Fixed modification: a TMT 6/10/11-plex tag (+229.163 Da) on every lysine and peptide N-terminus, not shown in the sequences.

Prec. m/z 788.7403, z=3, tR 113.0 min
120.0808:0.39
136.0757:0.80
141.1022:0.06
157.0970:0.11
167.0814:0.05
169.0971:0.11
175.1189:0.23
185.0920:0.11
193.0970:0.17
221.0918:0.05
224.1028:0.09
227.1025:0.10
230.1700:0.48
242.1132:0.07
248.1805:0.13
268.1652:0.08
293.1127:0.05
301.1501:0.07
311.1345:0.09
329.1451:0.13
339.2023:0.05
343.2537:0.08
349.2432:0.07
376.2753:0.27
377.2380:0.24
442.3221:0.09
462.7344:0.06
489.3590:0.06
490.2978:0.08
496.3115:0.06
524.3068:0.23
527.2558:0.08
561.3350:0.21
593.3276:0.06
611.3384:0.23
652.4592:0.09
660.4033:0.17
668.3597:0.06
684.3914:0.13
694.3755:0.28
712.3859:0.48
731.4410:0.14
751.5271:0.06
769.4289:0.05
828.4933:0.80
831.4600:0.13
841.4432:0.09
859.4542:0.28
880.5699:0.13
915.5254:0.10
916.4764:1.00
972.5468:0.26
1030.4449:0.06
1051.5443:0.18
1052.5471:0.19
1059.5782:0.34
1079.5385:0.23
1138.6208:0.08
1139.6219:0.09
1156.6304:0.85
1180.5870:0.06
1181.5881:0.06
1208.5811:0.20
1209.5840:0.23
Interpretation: FFSTFGYEPSGSPAVATLTR (very high, 99%)
Chemical formula: C107[13C]4H163N24[15N]O32; Precursor mass error: -0.4 ppm; Intensity explained: 89%; Bond coverage: 17 of 19; Protein: Neuropilin and tolloid-like, isoform B (Neto, G4LU05); Residues: 660-679; Neutral mass: 2363.199 Da
Marked peaks: {"immonium F": 120.0808, "immonium Y": 136.0757, "internal PA-CO": 141.1022, "internal PS-CO": 157.0970, "internal PS-H2O": 167.0814, "internal PA": 169.0971, "y1": 175.1189, "internal PS": 185.0920, "internal GY-CO": 193.0970, "internal GY": 221.0918, "internal PSG-H2O": 224.1028, "internal EP": 227.1025, "tag ion": 230.1700, "internal PSG": 242.1132, "internal PAV": 268.1652, "internal YE": 293.1127, "internal PSGS": 329.1451, "internal PAVA": 339.2023, "a1": 349.2432, "b1": 377.2380, "y4": 490.2978, "a2": 496.3115, "b2": 524.3068, "y5": 561.3350, "b3-H2O": 593.3276, "b3": 611.3384, "y6": 660.4033, "a4": 684.3914, "b4-H2O": 694.3755, "b4": 712.3859, "y7": 731.4410, "y8": 828.4933, "a5": 831.4600, "b5-H2O": 841.4432, "b5": 859.4542, "y9": 915.5254, "b6": 916.4764, "y10": 972.5468, "a7": 1051.5443, "a7 iso1": 1052.5471, "y11": 1059.5782, "b7": 1079.5385, "y12-H2O": 1138.6208, "y12-H2O iso1": 1139.6219, "y12": 1156.6304, "a8": 1180.5870, "a8 iso1": 1181.5881, "b8": 1208.5811, "b8 iso1": 1209.5840}

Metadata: Sample species: Drosophila melanogaster. Sample details: run type: fraction series; strain: w1118; material: thorax (skeletal muscle), male; mixed conditions: age 1 week and 8 weeks; fraction: 14. Digestion was done with trypsin. The measurements used Orbitrap Fusion as the mass spectrometer and HCD for fragmentation.